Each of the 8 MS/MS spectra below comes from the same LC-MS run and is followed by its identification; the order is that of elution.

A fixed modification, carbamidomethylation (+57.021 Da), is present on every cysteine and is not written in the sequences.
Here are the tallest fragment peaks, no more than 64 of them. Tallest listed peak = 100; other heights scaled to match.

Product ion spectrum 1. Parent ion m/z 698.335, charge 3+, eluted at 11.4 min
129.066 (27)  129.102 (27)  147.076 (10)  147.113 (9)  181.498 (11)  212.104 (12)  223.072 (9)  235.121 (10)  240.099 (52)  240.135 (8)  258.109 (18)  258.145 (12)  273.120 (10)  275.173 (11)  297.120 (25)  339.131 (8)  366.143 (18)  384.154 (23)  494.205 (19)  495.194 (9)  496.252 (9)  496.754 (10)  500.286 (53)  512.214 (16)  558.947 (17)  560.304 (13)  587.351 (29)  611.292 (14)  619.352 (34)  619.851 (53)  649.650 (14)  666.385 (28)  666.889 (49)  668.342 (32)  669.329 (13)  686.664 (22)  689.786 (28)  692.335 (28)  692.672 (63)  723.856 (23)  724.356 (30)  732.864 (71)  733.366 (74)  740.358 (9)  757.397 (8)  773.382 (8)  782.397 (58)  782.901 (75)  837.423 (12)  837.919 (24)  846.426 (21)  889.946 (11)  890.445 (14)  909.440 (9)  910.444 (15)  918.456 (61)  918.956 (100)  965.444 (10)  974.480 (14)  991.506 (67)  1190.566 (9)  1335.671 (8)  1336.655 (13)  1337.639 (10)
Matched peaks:
147.113 → y1 +K
275.173 → y2 +Q
500.286 → y4 +PQ
757.397 → y6 +QE
991.506 → y8 +PH
496.252 → y8²⁺
560.304 → y9²⁺ +K
1335.671 → y11 +SE
668.342 → y11²⁺
732.864 → y12²⁺ +E
782.397 → y13²⁺ +V
846.426 → y14²⁺ +Q
889.946 → y15²⁺ +S
918.456 → y16²⁺ +G
258.109 → b2 +EQ
129.102 → y1-H2O
258.145 → y2-NH3
740.358 → y6-NH3
974.480 → y8-NH3
723.856 → y12-H2O²⁺
724.356 → y12-NH3²⁺
773.382 → y13-H2O²⁺
837.423 → y14-H2O²⁺
837.919 → y14-NH3²⁺
909.440 → y16-H2O²⁺
240.099 → b2-H2O
297.120 → b3-H2O
384.154 → b4-H2O
512.214 → b5-H2O
611.292 → b6-H2O
965.444 → b17-NH3²⁺
692.335 → p-H2O³⁺
692.672 → p-NH3³⁺
235.121 → internal PH
273.120 → internal QGS
496.754 → y8²⁺ 13C
733.366 → y12²⁺ 13C
782.901 → y13²⁺ 13C
890.445 → y15²⁺ 13C
918.956 → y16²⁺ 13C
Interpretation: EQGSQVESEKPHQEPQQK [99%]
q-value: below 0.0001
Protein: Transmembrane protein (TGME49_313070, S8GC70)

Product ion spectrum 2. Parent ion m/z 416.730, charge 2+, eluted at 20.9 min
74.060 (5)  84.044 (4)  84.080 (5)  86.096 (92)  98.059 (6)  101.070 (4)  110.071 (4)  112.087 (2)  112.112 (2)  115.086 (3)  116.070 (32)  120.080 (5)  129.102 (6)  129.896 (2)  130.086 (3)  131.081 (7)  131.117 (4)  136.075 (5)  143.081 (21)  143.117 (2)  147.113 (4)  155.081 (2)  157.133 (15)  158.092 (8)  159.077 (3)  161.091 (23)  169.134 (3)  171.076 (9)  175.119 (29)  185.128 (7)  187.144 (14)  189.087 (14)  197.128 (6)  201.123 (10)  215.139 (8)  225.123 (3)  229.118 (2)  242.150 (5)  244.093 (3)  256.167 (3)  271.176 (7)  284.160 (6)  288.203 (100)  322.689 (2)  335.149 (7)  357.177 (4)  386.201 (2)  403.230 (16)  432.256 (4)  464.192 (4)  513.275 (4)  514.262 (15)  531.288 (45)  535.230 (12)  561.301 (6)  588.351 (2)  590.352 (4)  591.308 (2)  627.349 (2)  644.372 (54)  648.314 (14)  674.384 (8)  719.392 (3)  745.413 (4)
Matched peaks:
175.119 → y1 +R
288.203 → y2 +I
403.230 → y3 +D
531.288 → y4 +Q
644.372 → y5 +L
322.689 → y5²⁺
745.413 → y6 +T
189.087 → b2 +ST
158.092 → y1-NH3
271.176 → y2-NH3
386.201 → y3-NH3
513.275 → y4-H2O
514.262 → y4-NH3
627.349 → y5-NH3
171.076 → b2-H2O
284.160 → b3-H2O
161.091 → a2
187.144 → internal TL-CO
197.128 → internal TL-H2O
201.123 → internal DI-CO
215.139 → internal TL
229.118 → internal DI
242.150 → internal LQ
244.093 → internal QD
357.177 → internal LQD
74.060 → T immonium
84.044 → Q-NH3 immonium
86.096 → L/I immonium
101.070 → Q immonium
112.087 → R-NH3 immonium
Interpretation: STLQDIR [99%]
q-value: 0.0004
Protein: GAP40 protein (GAP40, A0A125YP06)

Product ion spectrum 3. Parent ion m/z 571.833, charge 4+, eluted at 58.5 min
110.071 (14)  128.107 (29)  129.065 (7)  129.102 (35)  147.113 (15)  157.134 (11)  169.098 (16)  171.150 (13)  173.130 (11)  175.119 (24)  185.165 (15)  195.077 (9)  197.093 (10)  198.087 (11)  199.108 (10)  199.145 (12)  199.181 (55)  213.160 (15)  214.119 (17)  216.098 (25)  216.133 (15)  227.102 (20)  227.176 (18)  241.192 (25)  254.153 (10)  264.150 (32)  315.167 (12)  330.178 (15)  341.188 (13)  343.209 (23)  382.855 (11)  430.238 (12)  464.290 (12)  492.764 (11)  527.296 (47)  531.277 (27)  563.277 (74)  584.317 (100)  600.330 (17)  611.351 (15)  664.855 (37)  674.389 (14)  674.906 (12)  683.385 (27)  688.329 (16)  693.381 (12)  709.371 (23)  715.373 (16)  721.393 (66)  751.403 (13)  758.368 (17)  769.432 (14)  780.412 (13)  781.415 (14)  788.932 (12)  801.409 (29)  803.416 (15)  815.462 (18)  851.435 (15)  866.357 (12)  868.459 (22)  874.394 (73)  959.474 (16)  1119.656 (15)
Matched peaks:
175.119 → y1 +R
343.209 → y3 +PA
430.238 → y4 +S
527.296 → y5 +P
264.150 → y5²⁺
584.317 → y6 +G
683.385 → y7 +V
227.176 → b2 +LL
199.181 → a2
110.071 → H immonium
Interpretation: LLGTVSGVHKPQGTLLVGPSPAR [90%]
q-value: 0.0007
Protein: Fcf2 pre-rRNA processing protein (TGME49_211470, A0A125YR87)

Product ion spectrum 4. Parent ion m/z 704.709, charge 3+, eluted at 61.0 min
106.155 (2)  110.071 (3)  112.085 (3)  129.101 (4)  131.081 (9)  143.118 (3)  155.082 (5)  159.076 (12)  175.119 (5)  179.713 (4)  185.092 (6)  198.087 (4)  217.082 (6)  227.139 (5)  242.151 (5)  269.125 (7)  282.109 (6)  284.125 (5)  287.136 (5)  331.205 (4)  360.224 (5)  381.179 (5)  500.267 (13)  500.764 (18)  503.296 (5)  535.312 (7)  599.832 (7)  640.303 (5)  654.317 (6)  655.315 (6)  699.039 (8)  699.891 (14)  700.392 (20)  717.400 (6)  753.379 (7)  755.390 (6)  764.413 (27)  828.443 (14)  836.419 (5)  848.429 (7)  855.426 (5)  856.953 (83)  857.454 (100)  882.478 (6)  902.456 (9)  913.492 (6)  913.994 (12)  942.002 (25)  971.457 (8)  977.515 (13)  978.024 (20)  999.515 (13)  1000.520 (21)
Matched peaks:
175.119 → y1 +R
535.312 → y10²⁺
599.832 → y11²⁺ +E
699.891 → y13²⁺ +SL
764.413 → y14²⁺ +E
828.443 → y15²⁺ +Q
856.953 → y16²⁺ +G
913.492 → y17²⁺ +L
942.002 → y18²⁺ +G
159.076 → b2 +SA
287.136 → b4 +AG
882.478 → y8-NH3
269.125 → b4-H2O
131.081 → a2
699.039 → p-NH3³⁺
217.082 → internal ES
242.151 → internal AGL
700.392 → y13²⁺ 13C
857.454 → y16²⁺ 13C
913.994 → y17²⁺ 13C
Interpretation: SAAGLGQESLEAVGVSRPVER [99%]
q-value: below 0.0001
Protein: RNA recognition motif protein (TGME49_239410, A0A125YSV4)
Probably mixed in: DPSVSPAVTDAAPGEAEGVAAAK, 3+, precursor 704.02. Ions: y4 360.224, b8 753.379, y10 902.456, y11 999.515

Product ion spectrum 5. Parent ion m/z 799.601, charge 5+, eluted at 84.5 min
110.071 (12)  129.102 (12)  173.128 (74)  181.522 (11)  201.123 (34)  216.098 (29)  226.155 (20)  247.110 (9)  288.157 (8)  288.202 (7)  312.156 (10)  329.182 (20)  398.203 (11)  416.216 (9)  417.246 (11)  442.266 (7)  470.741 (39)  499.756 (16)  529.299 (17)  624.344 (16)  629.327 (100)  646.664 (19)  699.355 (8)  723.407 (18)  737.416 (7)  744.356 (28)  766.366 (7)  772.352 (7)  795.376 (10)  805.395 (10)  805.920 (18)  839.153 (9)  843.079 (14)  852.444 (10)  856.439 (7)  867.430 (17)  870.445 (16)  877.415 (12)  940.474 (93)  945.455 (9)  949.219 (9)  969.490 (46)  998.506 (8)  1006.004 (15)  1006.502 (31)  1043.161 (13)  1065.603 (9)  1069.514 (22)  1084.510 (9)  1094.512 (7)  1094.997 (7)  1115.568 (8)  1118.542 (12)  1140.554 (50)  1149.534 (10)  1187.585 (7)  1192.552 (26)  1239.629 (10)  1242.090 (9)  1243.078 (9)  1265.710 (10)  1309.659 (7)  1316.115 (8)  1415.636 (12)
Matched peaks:
288.202 → y2 +LR
417.246 → y3 +E
629.327 → y5 +PD
744.356 → y6 +D
940.474 → y8 +PV
470.741 → y8²⁺
1069.514 → y9 +E
1140.554 → y10 +A
1239.629 → y11 +V
852.444 → y15²⁺
969.490 → y17²⁺ +PH
646.664 → y17³⁺
1084.510 → y19²⁺ +DD
766.366 → y20³⁺ +E
1192.552 → y21²⁺ +S
795.376 → y21³⁺
1242.090 → y22²⁺ +V
877.415 → y23³⁺ +M[Oxidation]
1043.161 → y28³⁺
201.123 → b2 +SL
288.157 → b3 +S
416.216 → b4 +Q
529.299 → b5 +I
1265.710 → b12
1309.659 → b24²⁺
398.203 → b4-H2O
173.128 → a2
216.098 → internal SQ
226.155 → internal PK
247.110 → internal VM[Oxidation]
312.156 → internal PVD
329.182 → internal LSQ
442.266 → internal LSQI
699.355 → internal PHVEVH
110.071 → H immonium
Interpretation: SLSQILPKPTEAVM[Oxidation]VSEDDPHVEVHVAEPVDPDELR [99%]
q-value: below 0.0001
Protein: DnaJ family chaperone, putative (TGME49_311240, A0A125YKU4)

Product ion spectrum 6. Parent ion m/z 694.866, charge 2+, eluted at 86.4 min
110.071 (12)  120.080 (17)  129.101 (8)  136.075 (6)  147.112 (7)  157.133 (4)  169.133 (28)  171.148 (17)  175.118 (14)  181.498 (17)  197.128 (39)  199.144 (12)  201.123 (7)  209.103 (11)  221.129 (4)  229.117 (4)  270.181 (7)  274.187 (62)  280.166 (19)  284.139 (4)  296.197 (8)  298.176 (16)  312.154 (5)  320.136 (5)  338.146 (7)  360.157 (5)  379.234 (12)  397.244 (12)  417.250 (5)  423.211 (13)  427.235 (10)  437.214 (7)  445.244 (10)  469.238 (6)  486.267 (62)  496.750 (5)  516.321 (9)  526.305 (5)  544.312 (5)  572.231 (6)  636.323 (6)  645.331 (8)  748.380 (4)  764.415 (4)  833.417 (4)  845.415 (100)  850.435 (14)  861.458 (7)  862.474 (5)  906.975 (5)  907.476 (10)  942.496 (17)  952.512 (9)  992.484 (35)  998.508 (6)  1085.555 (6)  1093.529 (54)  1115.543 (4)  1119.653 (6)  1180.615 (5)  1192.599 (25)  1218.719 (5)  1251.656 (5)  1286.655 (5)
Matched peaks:
175.118 → y1 +R
274.187 → y2 +V
486.267 → y4 +PD
845.415 → y7 +PFD
423.211 → y7²⁺
992.484 → y8 +F
496.750 → y8²⁺
1093.529 → y9 +T
1192.599 → y10 +V
645.331 → y11²⁺ +P
197.128 → b2 +VP
296.197 → b3 +V
397.244 → b4 +T
544.312 → b5 +F
1115.543 → b10
469.238 → y4-NH3
636.323 → y11-H2O²⁺
379.234 → b4-H2O
526.305 → b5-H2O
169.133 → a2
516.321 → a5
201.123 → internal VT
280.166 → internal PVT-H2O
298.176 → internal PVT
312.154 → internal PDV
360.157 → internal PFD
445.244 → internal PVTF
572.231 → internal PFDPD
120.080 → F immonium
Interpretation: VPVTFPFDPDVR [99%]
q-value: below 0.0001
Protein: Uncharacterized protein (TGME49_233430, S8EZ76)

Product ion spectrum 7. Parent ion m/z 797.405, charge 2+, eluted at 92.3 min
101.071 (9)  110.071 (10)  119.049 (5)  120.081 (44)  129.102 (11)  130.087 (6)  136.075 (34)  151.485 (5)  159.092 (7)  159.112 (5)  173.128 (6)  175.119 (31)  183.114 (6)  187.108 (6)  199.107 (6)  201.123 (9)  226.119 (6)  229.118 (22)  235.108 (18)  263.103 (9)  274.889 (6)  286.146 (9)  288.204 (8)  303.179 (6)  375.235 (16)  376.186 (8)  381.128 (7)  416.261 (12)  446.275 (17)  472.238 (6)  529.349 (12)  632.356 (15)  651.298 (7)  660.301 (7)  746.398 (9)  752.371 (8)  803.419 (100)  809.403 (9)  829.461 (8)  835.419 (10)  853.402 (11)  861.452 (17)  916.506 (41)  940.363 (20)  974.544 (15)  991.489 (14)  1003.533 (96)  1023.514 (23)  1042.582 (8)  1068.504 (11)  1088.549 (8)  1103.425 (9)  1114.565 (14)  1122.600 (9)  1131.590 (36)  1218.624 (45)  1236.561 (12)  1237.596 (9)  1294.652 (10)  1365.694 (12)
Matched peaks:
175.119 → y1 +R
288.204 → y2 +I
375.235 → y3 +S
446.275 → y4 +A
632.356 → y5 +W
746.398 → y6 +N
803.419 → y7 +G
916.506 → y8 +L
1003.533 → y9 +S
1131.590 → y10 +Q
1218.624 → y11 +S
1365.694 → y12 +F
229.118 → b2 +ID
376.186 → b3 +F
1114.565 → y10-NH3
660.301 → b6-H2O
201.123 → a2
235.108 → internal FS
263.103 → internal DF
101.071 → Q immonium
120.081 → F immonium
159.092 → W immonium
Interpretation: IDFSQSLGNWASIR [99%]
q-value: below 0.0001
Protein: Hemimethylated DNA binding domain-containing protein (TGME49_210778, S8GS10)

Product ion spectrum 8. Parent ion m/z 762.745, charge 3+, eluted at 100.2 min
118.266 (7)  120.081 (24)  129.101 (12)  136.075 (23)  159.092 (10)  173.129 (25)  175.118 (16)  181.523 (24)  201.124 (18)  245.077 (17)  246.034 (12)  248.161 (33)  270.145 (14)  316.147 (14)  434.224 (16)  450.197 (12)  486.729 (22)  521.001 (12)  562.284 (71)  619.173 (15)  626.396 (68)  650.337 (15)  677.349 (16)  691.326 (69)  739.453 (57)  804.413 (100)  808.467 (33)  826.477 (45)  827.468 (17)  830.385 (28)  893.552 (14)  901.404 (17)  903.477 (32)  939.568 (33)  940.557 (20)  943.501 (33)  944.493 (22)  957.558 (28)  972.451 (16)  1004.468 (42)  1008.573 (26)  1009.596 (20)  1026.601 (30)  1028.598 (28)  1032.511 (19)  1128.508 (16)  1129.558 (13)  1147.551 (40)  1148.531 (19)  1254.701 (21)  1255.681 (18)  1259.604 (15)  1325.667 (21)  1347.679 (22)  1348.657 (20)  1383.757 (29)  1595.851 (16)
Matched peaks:
248.161 → y2 +TK
434.224 → y4 +GE
562.284 → y6 +GA
691.326 → y7 +E
804.413 → y8 +L
903.477 → y9 +V
1032.511 → y10 +E
1147.551 → y11 +D
1347.679 → y13 +SL
739.453 → b6
826.477 → b7 +S
939.568 → b8 +I
1026.601 → b9 +S
1254.701 → b11 +LD
1383.757 → b12 +E
129.101 → y1-H2O
1129.558 → y11-H2O
943.501 → y18-NH3²⁺
808.467 → b7-H2O
1008.573 → b9-H2O
173.129 → internal LS-CO
201.124 → internal LS
245.077 → internal DE
Interpretation: IRNELLSISLDEVLEGAGETK [99%]
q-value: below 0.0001
Protein: Beta'-coat protein (TGME49_235020, S8GEA9)

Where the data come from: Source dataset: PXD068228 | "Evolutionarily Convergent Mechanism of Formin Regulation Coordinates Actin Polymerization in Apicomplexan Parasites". Derived from Toxoplasma gondii ME49. Conditions of this sample: strain: ME49; extract: in-gel tryptic digest. Proteins were subjected to digestion with trypsin. The mass spectrometer used for acquisition was Orbitrap Eclipse.